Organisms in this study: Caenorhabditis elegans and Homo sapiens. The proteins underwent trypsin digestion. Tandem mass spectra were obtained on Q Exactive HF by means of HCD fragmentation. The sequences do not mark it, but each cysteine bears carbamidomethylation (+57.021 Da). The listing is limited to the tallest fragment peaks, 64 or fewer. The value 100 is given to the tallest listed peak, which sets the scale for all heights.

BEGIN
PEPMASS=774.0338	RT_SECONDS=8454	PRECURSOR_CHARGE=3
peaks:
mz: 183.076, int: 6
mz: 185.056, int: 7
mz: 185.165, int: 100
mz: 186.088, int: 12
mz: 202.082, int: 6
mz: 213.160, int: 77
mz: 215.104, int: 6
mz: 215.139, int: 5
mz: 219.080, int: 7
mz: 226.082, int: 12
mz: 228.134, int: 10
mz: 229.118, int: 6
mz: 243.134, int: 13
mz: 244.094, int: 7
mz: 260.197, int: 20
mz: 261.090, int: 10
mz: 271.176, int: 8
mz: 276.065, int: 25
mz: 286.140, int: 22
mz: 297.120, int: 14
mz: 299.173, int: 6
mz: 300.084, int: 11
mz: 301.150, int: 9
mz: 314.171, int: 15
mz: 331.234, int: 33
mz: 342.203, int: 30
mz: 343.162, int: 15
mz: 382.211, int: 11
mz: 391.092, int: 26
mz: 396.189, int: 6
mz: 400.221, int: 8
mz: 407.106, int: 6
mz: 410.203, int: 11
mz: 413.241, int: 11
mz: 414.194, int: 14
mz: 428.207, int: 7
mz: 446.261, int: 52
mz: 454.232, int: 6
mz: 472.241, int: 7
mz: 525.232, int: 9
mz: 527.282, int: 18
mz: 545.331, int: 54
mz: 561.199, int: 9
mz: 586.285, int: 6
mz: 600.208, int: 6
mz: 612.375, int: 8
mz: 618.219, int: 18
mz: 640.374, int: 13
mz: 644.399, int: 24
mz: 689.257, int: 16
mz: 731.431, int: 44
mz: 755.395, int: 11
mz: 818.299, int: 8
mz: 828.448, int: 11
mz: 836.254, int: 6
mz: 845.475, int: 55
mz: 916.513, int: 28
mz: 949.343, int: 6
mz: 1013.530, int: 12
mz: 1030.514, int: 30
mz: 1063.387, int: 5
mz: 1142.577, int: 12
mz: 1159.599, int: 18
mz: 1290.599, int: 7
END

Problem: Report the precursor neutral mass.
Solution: Using (m/z − 1.00728) × 3, the mass is 2319.080 Da.

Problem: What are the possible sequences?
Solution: VLEAGGLDCDMENANSVVDALK
P(correct): 99%

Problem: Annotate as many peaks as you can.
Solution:
260.20,y2
331.23,y3
446.26,y4
545.33,y5
644.40,y6
731.43,y7
845.48,y8
916.51,y9
1159.60,y11
213.16,b2
342.20,b3
413.24,b4
527.28,b6
640.37,b7
755.40,b8
828.45,y8-NH3
1013.53,y10-NH3
1142.58,y11-NH3
185.17,a2
612.38,a7
186.09,int. NA
202.08,int. NS
215.10,int. VD
215.14,int. LE-CO
226.08,int. EN-H2O
228.13,int. GGL
229.12,int. LD
243.13,int. LE
244.09,int. EN
261.09,int. ME
276.07,int. DC
286.14,int. GLD
299.17,int. AGGL
301.15,int. NSV
314.17,int. LEA
343.16,int. GGLD
391.09,int. DCD
400.22,int. NSVV
407.11,int. CDM

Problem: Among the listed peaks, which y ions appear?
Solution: y2, y3, y4, y5, y6, y7, y8, y9 and y11.

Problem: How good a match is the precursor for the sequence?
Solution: Calculated m/z: 774.0314; error: +3.1 ppm.

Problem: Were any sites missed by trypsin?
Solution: Count: 0.

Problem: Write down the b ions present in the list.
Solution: b2, b3, b4, b6, b7 and b8.